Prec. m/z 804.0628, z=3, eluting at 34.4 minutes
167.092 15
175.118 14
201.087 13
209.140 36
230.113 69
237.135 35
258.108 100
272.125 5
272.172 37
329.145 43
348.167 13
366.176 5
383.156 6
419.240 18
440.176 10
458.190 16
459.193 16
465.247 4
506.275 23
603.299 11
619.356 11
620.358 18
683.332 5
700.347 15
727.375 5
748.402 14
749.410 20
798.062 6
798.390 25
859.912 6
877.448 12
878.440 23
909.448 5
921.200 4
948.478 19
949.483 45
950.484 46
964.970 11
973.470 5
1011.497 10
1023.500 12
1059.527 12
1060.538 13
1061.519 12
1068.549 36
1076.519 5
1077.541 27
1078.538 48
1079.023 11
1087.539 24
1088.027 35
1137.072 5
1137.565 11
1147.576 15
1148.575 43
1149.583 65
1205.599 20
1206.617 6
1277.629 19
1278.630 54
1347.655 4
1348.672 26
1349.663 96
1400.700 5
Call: HVEVQVFGDH(cam)HGNAVYLFER, 0.85
Modified residues: carbamidomethylation on H10
Elemental formula: C109H156N32O31
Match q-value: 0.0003
Protein match: Methylcrotonoyl-CoA carboxylase subunit alpha, mitochondrial (MCCC1, Q96RQ3)
Residues: 255-274
Taxon: Homo sapiens
Observed mass: 2409.167 Da
Labelled peaks: 1078.538 = y18-H2O²⁺, 209.140 = a2, 1068.549 = y9, 237.135 = b2, 798.390 = parent-NH3³⁺, 1087.539 = y18²⁺, 506.275 = y8²⁺, 878.440 = b8-H2O, 1205.599 = y10, 700.347 = y11²⁺, 175.118 = y1, 348.167 = b3-H2O, 1137.565 = y19²⁺ isotope, 603.299 = b10²⁺, 1079.023 = y18-NH3²⁺, 964.970 = y16-NH3²⁺, 1011.497 = b9, 798.062 = parent-H2O³⁺, 859.912 = y14²⁺, 909.448 = y15²⁺, 366.176 = b3, 727.375 = y5, 1137.072 = y19²⁺, 973.470 = y16²⁺, 465.247 = b4

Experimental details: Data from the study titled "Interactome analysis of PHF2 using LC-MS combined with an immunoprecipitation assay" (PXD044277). Sample source (organism): Homo sapiens. Recorded for this sample: strain: HepG2; material: cells; genotype: overexpression of Flag/SBP-tagged PHF2; extract: streptavidin affinity pull-down; treatment: bait: Flag/SBP-PHF2. Digestion was done with trypsin. The fragmentation method was HCD, and the measurements were made on Q Exactive.